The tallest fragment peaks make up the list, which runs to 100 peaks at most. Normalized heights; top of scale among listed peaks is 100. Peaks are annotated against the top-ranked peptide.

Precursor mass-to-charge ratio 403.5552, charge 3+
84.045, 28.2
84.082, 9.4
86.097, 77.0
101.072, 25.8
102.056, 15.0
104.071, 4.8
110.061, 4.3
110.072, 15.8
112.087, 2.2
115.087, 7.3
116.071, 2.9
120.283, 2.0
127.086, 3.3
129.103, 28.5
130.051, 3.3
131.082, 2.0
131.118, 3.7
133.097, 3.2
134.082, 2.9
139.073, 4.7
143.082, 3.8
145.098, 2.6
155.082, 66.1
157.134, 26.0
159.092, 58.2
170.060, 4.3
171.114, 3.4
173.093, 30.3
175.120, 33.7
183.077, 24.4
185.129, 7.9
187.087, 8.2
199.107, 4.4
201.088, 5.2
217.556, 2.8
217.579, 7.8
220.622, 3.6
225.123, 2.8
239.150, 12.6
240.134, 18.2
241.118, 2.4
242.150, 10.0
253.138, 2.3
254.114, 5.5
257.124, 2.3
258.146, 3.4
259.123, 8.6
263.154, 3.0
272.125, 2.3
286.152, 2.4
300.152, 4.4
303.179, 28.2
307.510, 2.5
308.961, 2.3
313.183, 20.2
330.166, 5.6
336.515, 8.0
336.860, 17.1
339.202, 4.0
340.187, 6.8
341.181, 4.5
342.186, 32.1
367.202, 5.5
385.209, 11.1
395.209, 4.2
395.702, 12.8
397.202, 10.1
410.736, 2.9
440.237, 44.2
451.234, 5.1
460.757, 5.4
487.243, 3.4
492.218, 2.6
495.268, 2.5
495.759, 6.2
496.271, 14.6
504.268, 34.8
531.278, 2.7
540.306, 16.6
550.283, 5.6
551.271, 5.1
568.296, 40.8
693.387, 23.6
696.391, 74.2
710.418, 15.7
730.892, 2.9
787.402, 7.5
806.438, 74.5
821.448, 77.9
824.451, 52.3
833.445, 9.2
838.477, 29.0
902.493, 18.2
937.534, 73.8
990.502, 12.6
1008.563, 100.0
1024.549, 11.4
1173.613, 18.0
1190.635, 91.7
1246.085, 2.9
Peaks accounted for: y_1 at 175.12, y_2 at 303.18, y_3 at 440.24, y_3 2+ at 220.62, y_4 at 568.30, y_5 at 696.39, y_6 at 824.45, y_7 at 937.53, y_7 3+ at 313.18, y_8 at 1008.56, y_8 3+ at 336.86, y_9 2+ at 540.31, b_2 at 201.09, b_3 at 272.13, b_4 at 385.21, y_2-NH3 at 286.15, y_4-H2O at 550.28, y_4-NH3 at 551.27, y_5-NH3 2+ at 340.19, y_7-NH3 2+ at 460.76, y_8-NH3 2+ at 496.27, b_2-H2O at 183.08, b_3-H2O at 254.11, b_4-H2O at 367.20, a_1 at 102.06, a_2 at 173.09, internal AA-CO at 115.09, internal AA at 143.08, internal AL-CO at 157.13, internal AL at 185.13, internal LQ at 242.15, imm(E-H2O) at 84.05, imm(K-NH3) at 84.08, imm(L/I) at 86.10, imm(Q) at 101.07, imm(H) at 110.07, imm(R-NH3) at 112.09
Best hit: EAALQKQHQR
Certainty: confident, 99%
Modifications: none
Calculated monoisotopic mass: 1207.6422 Da
Precursor mass error: +1.3 ppm
Explained intensity: 51%
Bond coverage: 9 of 9
From protein: Ganglioside-induced differentiation-associated protein 2 (GDAP2, Q9NXN4)
Location: 308-317
Organism: Homo sapiens

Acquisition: In terms of species, the sample is from Homo sapiens. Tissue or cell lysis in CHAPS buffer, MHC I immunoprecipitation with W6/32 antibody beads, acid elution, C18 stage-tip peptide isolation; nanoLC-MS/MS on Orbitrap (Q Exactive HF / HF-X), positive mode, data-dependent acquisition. Experimental condition: extract: MHC class I immunoprecipitated peptides. The workflow contained no protease digestion step.